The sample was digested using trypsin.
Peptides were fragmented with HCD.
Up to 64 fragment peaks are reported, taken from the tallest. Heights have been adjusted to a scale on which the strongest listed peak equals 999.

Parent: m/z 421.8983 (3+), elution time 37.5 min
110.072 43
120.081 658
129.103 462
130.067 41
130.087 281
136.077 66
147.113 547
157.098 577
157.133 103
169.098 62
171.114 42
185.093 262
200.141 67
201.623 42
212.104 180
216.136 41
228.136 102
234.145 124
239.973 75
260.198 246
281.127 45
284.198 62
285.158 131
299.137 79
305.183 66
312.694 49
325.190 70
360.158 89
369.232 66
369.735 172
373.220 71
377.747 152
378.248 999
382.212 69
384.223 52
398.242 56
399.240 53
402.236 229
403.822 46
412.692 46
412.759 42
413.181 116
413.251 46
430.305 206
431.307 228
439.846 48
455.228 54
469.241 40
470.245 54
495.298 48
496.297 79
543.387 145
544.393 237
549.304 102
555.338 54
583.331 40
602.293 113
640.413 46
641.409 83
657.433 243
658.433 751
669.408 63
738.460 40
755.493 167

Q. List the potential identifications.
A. KNPDFIFPASK (confidence 0.99)

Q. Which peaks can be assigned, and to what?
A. 120.081 imm F | 129.103 y1-H2O | 130.087 y1-NH3 | 147.113 y1 | 201.623 y4²⁺ | 216.136 y2-H2O | 234.145 y2 | 305.183 y3 | 360.158 int PDF | 384.223 y4-H2O | 402.236 y4 | 455.228 b4 | 549.304 y5 | 602.293 b5
Apparently also in the isolation window: SPNLGILK (2+), giving 185.093 b2 | 260.198 y2 | 299.137 b3 | 430.305 y4 | 469.241 b5 | 543.387 y5 | 657.433 y6